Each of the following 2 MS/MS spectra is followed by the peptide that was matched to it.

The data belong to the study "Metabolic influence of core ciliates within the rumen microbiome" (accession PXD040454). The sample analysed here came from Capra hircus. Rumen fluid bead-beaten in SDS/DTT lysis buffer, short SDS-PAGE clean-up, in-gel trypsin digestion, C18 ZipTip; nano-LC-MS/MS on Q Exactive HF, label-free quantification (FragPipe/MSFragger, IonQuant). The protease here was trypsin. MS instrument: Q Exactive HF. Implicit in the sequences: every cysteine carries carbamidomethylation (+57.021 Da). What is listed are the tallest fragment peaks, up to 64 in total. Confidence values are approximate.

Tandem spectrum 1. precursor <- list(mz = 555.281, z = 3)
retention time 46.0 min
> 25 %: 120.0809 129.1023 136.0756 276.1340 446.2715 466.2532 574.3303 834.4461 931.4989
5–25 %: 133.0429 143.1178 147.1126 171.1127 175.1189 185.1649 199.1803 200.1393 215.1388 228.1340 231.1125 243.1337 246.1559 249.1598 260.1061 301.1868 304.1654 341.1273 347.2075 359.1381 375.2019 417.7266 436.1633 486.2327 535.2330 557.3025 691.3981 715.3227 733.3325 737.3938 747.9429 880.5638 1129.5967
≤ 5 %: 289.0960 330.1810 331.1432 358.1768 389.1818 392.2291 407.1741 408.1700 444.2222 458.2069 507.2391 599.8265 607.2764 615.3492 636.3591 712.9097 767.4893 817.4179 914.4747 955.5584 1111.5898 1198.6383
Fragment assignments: y1 +R (175.12) | y2 +A (246.16) | y4 +SL (446.27) | y5 +Q (574.33) | y6 +Y (737.39) | y7 +P (834.45) | y7++ (417.73) | y8 +P (931.50) | y8++ (466.25) | y10 +PT (1129.60) | b3 +AGF (276.13) | b4 +V (375.20) | b5 +C (535.23) | b7 +PT (733.33) | y5-NH3 (557.30) | y7-NH3 (817.42) | y8-NH3 (914.47) | y10-H2O (1111.59) | b7-H2O (715.32) | a4 (347.21) | a5 (507.24) | internal VC (260.11) | internal GFV (304.17) | internal CPT-H2O (341.13) | internal PPY (358.18) | internal CPT (359.14) | internal PYQ (389.18) | internal FVC (407.17) | internal VCPT (458.21) | internal PPYQ (486.23) | F immonium (120.08) | C(cam) immonium (133.04) | Y immonium (136.08)
Rank 1: AGFVCPTPPYQSLAR
Posterior probability: 99%
Elemental formula: C75H114N20O21S | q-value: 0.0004

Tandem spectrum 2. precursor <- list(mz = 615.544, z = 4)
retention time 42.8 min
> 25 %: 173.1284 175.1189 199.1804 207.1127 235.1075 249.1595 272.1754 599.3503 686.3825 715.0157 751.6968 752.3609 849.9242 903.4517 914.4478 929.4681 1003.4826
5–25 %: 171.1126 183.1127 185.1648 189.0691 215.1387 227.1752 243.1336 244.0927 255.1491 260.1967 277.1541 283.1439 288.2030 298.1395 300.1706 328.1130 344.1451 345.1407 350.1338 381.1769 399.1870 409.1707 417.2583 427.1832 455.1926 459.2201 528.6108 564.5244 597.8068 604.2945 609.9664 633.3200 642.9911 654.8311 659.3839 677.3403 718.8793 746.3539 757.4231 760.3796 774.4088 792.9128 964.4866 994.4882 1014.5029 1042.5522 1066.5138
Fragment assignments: y1 +R (175.12) | y3 +NK (417.26) | y5 +EI (659.38) | y6 +D (774.41) | y7 +E (903.45) | y8 +Y (1066.51) | y9++ +K (597.81) | y10++ +N (654.83) | y11++ +K (718.88) | y12+++ +F (528.61) | y13++ +D (849.92) | y14++ +E (914.45) | y14+++ (609.97) | y15+++ +V (642.99) | y16++ +T (1014.50) | y17+++ +D (715.02) | b2 +GM (189.07) | internal VED (344.15) | internal QDT (345.14)
Rank 1: GMQDTVEDFKNKYEDEINKR
Posterior probability: 99%
Elemental formula: C104H163N29O38S | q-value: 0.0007